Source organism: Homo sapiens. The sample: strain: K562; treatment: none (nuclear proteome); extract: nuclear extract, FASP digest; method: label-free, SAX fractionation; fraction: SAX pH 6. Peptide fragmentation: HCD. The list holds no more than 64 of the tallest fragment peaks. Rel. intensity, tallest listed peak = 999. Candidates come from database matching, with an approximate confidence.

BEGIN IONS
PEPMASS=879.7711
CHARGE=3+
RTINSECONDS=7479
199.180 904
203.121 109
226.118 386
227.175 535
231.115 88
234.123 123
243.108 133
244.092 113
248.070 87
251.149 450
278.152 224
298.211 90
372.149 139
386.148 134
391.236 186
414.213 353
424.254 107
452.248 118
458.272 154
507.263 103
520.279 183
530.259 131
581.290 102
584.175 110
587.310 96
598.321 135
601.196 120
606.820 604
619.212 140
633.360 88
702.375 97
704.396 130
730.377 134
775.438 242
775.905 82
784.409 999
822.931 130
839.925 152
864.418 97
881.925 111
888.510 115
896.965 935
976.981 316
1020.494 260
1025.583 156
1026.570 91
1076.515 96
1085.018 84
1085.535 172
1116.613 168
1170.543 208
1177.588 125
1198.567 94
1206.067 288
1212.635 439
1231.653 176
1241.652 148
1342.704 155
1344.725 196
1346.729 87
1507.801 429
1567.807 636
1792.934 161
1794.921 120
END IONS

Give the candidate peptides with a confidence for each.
{"LIAGNESC(+57.02)PQPQTSEHLAAIEIMK": "near certain, 99%"}

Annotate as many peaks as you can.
{"278.152": "y2", "391.236": "y3", "520.279": "y4", "633.360": "y5", "704.396": "y6", "775.438": "y7", "888.510": "y8", "1025.583": "y9", "1241.652": "y11", "1342.704": "y12", "1567.807": "y14", "784.409": "y14 2+", "1792.934": "y16", "896.965": "y16 2+", "976.981": "y17 2+", "1020.494": "y18 2+", "1085.018": "y19 2+", "1170.543": "y21 2+", "1206.067": "y22 2+", "227.175": "b2", "298.211": "b3", "598.321": "b6", "775.905": "y14-NH3 2+", "839.925": "y15-NH3 2+", "1076.515": "y19-NH3 2+", "452.248": "b5-NH3", "581.290": "b6-NH3", "199.180": "a2", "226.118": "internal PQ", "243.108": "internal AGN", "244.092": "internal NE", "248.070": "internal SC(+57.02)", "251.149": "internal HL", "372.149": "internal AGNE", "386.148": "internal C(+57.02)PQ"}

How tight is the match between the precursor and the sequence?
The theoretical m/z is 879.7719, which gives an error of -0.9 ppm.

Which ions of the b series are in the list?
b2, b3 and b6.